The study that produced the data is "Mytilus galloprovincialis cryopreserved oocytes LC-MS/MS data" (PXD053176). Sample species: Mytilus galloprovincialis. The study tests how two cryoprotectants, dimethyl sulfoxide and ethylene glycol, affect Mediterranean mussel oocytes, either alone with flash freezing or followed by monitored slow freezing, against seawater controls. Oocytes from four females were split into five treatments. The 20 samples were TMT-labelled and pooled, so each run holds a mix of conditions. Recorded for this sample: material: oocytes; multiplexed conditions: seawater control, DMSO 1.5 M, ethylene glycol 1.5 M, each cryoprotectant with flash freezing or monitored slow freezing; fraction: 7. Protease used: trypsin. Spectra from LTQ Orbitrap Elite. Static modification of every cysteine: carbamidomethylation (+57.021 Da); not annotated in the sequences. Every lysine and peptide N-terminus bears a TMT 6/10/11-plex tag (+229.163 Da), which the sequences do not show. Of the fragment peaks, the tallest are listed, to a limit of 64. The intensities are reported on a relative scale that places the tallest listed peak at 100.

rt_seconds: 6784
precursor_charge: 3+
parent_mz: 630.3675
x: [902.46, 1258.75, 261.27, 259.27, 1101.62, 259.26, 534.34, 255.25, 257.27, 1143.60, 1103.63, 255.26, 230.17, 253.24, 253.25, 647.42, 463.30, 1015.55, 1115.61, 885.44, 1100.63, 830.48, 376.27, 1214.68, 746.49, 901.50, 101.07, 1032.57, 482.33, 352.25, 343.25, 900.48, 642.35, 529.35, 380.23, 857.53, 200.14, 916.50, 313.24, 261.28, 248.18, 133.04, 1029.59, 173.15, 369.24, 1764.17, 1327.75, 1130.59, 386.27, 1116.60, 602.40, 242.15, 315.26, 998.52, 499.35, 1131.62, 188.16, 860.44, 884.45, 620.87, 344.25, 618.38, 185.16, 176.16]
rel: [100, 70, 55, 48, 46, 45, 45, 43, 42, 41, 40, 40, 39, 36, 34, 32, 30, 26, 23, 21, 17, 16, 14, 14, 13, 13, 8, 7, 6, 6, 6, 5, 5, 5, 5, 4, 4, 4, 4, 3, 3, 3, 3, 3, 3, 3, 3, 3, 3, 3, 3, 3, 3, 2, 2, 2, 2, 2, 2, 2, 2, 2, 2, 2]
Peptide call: RICQDLQVLASK [near certain, 99%]
Elemental formula: C76[13C]8H147N21[15N]2O23S; Calculated mass: 1888.0970 Da; Precursor error: -8.6 ppm; Explained intensity: 39%; Bonds covered: 9 of 11; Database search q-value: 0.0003; Observed mass: 1888.081 Da; Residues whose order the peaks leave open: C3-D5
Explained peaks:
902.46	b5
534.34	y3
1143.60	b7
230.17	tag ion
647.42	y4
463.30	y2
1015.55	b6
1115.61	a7
885.44	b5-NH3
376.27	y1
746.49	y5
101.07	immonium Q
482.33	b2-NH3
642.35	b3-NH3
857.53	y6-NH3
133.04	immonium C(cam)
386.27	b1
998.52	b6-NH3
499.35	b2
884.45	b5-H2O